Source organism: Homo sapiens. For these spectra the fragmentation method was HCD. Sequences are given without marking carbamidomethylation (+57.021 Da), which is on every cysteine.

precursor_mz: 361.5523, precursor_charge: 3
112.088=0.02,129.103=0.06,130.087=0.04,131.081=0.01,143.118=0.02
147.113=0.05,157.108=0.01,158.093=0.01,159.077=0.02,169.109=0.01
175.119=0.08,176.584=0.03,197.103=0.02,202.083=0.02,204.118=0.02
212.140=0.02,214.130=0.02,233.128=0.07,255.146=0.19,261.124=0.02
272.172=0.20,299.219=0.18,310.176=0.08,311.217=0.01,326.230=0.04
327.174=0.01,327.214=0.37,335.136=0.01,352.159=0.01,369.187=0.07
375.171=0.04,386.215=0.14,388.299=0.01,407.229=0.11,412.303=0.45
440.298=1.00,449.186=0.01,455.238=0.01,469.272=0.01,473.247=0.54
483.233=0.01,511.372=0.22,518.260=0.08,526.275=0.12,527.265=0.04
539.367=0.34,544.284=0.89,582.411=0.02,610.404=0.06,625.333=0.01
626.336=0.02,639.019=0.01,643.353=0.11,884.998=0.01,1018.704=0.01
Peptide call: RGILVASNPR
ID confidence: 0.99
PTMs: none; Formula: C46H83N17O13; Mass error: -0.5 ppm; Intensity explained: 85%; From protein: Interferon regulatory factor 9 (IRF9, Q00978); Residues: 277-286; Protein's organism: Homo sapiens; Residues the ladder does not order: R1-G2
Matched peaks:
112.088=0.02 [imm. R-NH3],129.103=0.06 [n/a],130.087=0.04 [n/a],131.081=0.01 [internal AS-CO],143.118=0.02 [n/a]
147.113=0.05 [n/a],157.108=0.01 [y1-H2O],158.093=0.01 [y1-NH3],159.077=0.02 [internal AS],169.109=0.01 [n/a]
175.119=0.08 [y1],176.584=0.03 [n/a],197.103=0.02 [b2-NH3],202.083=0.02 [internal SN],204.118=0.02 [n/a]
212.140=0.02 [b4-NH3++],214.130=0.02 [b2],233.128=0.07 [n/a],255.146=0.19 [y2-NH3],261.124=0.02 [n/a]
272.172=0.20 [y2],299.219=0.18 [a3],310.176=0.08 [n/a],311.217=0.01 [n/a],326.230=0.04 [n/a]
327.174=0.01 [n/a],327.214=0.37 [b3],335.136=0.01 [n/a],352.159=0.01 [n/a],369.187=0.07 [y3-NH3]
375.171=0.04 [n/a],386.215=0.14 [y3],388.299=0.01 [n/a],407.229=0.11 [n/a],412.303=0.45 [a4]
440.298=1.00 [b4],449.186=0.01 [n/a],455.238=0.01 [y4-H2O],469.272=0.01 [n/a],473.247=0.54 [y4]
483.233=0.01 [n/a],511.372=0.22 [a5],518.260=0.08 [n/a],526.275=0.12 [y5-H2O],527.265=0.04 [n/a]
539.367=0.34 [b5],544.284=0.89 [y5],582.411=0.02 [a6],610.404=0.06 [b6],625.333=0.01 [n/a]
626.336=0.02 [n/a],639.019=0.01 [n/a],643.353=0.11 [y6],884.998=0.01 [n/a],1018.704=0.01 [n/a]